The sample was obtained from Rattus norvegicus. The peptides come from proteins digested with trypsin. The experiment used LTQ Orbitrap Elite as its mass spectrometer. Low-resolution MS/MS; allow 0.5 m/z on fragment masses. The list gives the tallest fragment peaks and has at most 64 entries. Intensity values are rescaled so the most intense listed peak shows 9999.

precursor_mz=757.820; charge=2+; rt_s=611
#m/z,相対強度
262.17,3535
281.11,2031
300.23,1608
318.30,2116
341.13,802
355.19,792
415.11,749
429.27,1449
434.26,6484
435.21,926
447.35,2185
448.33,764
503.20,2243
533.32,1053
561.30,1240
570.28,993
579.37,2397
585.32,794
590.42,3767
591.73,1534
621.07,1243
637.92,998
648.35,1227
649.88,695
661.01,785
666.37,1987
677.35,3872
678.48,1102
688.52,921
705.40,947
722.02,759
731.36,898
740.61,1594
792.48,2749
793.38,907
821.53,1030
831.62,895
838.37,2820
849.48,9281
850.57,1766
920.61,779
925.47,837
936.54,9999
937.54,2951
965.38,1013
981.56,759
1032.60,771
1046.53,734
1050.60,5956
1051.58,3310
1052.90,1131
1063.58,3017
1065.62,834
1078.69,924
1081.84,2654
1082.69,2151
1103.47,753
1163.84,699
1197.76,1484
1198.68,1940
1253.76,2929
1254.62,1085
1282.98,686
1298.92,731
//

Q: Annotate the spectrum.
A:
262.17  y(2)+
434.26  y(4)+
533.32  y(5)+
590.42  y(6)+
677.35  y(7)+
792.48  y(8)+
849.48  y(9)+
936.54  y(10)+
1050.60  y(11)+
1197.76  y(12)+
649.88  y(13)++
318.30  b(3)+
579.37  b(5)+
666.37  b(6)+
838.37  b(8)+
925.47  b(9)+
1253.76  b(13)+
1032.60  y(11)-H2O+
300.23  b(3)-H2O+
447.35  b(4)-H2O+
561.30  b(5)-H2O+
648.35  b(6)-H2O+
705.40  b(7)-H2O+
965.38  b(10)-NH3+
1063.58  b(11)-H2O+
435.21  y(4)+ iso1
678.48  y(7)+ iso1
793.38  y(8)+ iso1
850.57  y(9)+ iso1
937.54  y(10)+ iso1
1051.58  y(11)+ iso1
1254.62  b(13)+ iso1

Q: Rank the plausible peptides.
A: SETFNSGDSGVGDSR
Posterior probability: 99%